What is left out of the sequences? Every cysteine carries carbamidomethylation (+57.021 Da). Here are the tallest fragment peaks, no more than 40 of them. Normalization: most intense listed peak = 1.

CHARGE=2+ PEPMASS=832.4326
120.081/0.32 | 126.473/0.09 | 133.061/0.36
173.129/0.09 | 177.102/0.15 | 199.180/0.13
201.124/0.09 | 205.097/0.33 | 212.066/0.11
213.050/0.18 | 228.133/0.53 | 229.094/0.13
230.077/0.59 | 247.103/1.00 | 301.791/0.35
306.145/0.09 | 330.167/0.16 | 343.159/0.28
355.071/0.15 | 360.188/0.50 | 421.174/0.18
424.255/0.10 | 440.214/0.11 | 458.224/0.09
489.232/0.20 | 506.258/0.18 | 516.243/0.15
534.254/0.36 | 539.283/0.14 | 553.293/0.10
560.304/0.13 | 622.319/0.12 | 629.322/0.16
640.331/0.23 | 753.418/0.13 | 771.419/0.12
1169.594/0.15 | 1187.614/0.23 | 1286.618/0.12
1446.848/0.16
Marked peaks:
mz,ion
133.061,y1+ +N
247.103,y2+ +N
360.188,y3+ +L
560.304,y5+ +TV
205.097,b2+ +GF
306.145,b3+ +T
421.174,b4+ +D
534.254,b5+ +L
229.094,y2-H2O+
230.077,y2-NH3+
343.159,y3-NH3+
516.243,b5-H2O+
177.102,a2+
506.258,a5+
173.129,TV-CO internal
201.124,TV internal
228.133,LN internal
330.167,TDL internal
120.081,F immonium
Top hit: GFTDLLTDAGLTVLNN
Conf.: 99%
Formula: C73H118N18O26
Calculated mass: 1662.8465 Da
Error: +2.5 ppm
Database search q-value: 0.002
Protein: Elongation factor 1-beta (SMACR_07431, A0A8S8ZQ80)
Protein's organism: Sordaria macrospora
Measured neutral mass: 1662.851 Da
Order not shown by the fragments: G1-F2, L6-L11, T12-V13

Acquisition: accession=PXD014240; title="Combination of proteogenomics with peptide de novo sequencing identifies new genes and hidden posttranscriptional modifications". The sample was taken from Sordaria macrospora. Conditions of this sample: strain: R19027 (wild type); genotype: wild type; genome: PRJNA391581; material: mycelium; time: 7 days; medium: BMM liquid medium; method: trypsin digestion, pH 8. Proteolytic enzyme: trypsin.